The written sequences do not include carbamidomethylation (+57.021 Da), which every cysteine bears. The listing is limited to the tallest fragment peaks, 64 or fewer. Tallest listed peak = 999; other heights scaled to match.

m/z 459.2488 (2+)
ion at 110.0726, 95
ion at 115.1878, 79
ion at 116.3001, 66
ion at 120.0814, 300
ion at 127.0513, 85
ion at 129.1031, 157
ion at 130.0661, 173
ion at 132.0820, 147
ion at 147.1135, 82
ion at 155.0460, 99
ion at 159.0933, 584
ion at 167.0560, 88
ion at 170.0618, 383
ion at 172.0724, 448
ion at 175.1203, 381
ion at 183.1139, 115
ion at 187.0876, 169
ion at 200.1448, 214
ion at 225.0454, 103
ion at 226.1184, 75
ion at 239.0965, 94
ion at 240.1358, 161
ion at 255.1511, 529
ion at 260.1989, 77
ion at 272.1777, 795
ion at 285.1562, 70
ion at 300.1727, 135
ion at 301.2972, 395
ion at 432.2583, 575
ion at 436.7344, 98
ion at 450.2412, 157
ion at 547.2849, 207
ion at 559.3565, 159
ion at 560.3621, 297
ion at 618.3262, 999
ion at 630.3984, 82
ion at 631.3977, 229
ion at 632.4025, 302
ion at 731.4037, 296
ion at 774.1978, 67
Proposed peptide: WLADGSLR [firm, 99%]
Modified residues: none | Molecular formula: C41H64N12O12 | Calculated mass: 916.4767 Da | Explained intensity: 43% | Backbone bonds with an ion: 5 of 7 | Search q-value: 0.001 | Precursor neutral mass: 916.483 Da | Residues the ladder does not order: G5-L7
What each peak is: 159.0933 -> imm. W; 175.1203 -> y1; 272.1777 -> a2; 300.1727 -> b2; 432.2583 -> y4; 450.2412 -> parent-H2O++; 547.2849 -> y5; 618.3262 -> y6; 731.4037 -> y7

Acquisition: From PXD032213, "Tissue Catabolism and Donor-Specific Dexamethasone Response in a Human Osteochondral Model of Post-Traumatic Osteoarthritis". Biological source: Homo sapiens. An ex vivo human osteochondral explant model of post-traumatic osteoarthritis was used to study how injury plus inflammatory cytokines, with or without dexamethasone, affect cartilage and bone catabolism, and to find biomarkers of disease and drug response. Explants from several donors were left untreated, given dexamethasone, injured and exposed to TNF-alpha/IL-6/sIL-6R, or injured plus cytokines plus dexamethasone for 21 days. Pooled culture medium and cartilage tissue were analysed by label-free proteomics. The proteins were cleaved with trypsin. Data were collected with HCD fragmentation on Q Exactive HF-X.